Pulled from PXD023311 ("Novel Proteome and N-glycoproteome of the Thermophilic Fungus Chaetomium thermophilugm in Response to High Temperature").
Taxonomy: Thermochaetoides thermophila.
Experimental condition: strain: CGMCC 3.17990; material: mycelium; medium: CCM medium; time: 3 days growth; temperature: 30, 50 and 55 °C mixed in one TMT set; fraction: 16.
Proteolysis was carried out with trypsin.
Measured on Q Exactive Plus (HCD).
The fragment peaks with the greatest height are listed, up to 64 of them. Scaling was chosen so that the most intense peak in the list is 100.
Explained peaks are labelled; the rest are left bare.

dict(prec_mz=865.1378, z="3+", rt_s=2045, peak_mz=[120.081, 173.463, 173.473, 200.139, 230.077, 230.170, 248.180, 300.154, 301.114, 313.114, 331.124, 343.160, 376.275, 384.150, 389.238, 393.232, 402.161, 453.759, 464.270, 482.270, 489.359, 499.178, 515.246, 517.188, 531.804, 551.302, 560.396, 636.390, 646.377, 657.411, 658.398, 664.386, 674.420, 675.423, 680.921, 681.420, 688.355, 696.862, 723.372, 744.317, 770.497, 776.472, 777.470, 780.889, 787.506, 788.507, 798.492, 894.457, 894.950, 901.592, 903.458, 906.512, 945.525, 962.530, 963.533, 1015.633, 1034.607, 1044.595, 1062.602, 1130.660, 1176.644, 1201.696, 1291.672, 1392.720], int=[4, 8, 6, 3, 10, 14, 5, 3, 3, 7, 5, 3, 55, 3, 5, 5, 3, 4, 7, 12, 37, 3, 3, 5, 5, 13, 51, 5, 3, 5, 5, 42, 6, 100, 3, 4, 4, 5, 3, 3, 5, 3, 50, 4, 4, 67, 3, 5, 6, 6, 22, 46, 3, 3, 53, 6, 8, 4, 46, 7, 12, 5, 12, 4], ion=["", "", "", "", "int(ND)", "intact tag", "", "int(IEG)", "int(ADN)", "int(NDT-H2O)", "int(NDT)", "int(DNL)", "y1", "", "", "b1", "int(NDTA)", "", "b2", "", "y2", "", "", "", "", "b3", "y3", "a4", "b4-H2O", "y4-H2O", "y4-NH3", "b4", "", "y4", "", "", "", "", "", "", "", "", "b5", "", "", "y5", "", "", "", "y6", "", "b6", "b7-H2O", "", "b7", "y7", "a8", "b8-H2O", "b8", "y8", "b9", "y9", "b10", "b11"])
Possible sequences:
  (+229.16)-YASIIEGVNDTADNLLN(+0.98)AIK(+229.16) (99%)
Mods: a TMT 6/10/11-plex tag on the N-terminus, deamidation on N17 and a TMT 6/10/11-plex tag on K20 | Monoisotopic mass: 2592.4052 Da | Matched intensity: 83% | Bond coverage: 19 of 19 | Protein: inositol-3-phosphate synthase (CTHT_0052500, G0SDP4) | Protein positions: 272-291